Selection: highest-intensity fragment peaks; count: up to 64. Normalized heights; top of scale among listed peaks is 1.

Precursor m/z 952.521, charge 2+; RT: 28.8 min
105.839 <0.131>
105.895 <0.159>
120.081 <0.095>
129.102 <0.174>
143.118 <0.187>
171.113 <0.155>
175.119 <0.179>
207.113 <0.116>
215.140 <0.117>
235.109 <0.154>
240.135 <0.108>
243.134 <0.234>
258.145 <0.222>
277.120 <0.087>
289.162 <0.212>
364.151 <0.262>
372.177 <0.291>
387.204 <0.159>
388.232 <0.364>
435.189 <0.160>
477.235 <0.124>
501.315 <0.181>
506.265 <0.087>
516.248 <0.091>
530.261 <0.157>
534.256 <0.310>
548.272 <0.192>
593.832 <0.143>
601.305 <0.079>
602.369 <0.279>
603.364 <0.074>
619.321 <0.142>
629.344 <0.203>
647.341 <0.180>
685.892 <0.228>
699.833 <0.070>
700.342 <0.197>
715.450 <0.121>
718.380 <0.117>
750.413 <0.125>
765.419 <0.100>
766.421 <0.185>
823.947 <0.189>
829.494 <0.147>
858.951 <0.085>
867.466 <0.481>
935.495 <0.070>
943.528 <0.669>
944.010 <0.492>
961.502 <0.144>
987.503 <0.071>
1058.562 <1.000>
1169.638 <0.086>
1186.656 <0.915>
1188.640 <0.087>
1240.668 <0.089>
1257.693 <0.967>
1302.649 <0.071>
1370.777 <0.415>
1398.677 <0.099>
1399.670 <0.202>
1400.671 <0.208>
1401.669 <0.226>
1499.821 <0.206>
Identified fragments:
y1: 175.119
y2: 289.162
y3: 388.232
y4: 501.315
y5: 602.369
y6: 715.450
y7: 829.494
y8: 943.528
y9: 1058.562
y10: 1186.656
y10²⁺: 593.832
y11: 1257.693
y11²⁺: 629.344
y12: 1370.777
y12²⁺: 685.892
y13: 1499.821
y13²⁺: 750.413
y14²⁺: 823.947
y15²⁺: 867.466
b2: 171.113
b3: 258.145
b5: 534.256
b6: 647.341
b7: 718.380
b9: 961.502
y10-NH3: 1169.638
y11-NH3: 1240.668
y15-NH3²⁺: 858.951
b3-H2O: 240.135
b4-H2O: 387.204
b5-H2O: 516.248
a2: 143.118
a5: 506.265
prec-NH3²⁺: 944.010
SF-CO internal: 207.113
LT internal: 215.140
SF internal: 235.109
EL internal: 243.134
FE internal: 277.120
SFE internal: 364.151
SFEL internal: 477.235
immonium F: 120.081
Best candidate: AVSFELAKDNNLTIVNR
Reliability: near certain
Alternative assignments: none found
Formula: C83H138N24O27; Monoisotopic mass: 1903.0163 Da; Matched intensity: 77%; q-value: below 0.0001; Protein match: Shikimate dehydrogenase (NADP(+)) (aroE, Q6LYQ2); Protein's organism: Methanococcus maripaludis; Neutral mass: 1903.027 Da; Stretches of unproven order: A1-V2

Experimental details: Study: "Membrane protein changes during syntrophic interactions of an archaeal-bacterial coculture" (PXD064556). Species listed for the study: Nitratidesulfovibrio vulgaris str. Hildenborough and Methanococcus maripaludis S2. Conditions of this sample: treatment: monoculture; material: whole cells; medium: CCMA medium, anaerobic, 37 °C; time: stationary phase. Protein cleavage by trypsin. Mass spectrometer Orbitrap Exploris 480, fragmentation HCD.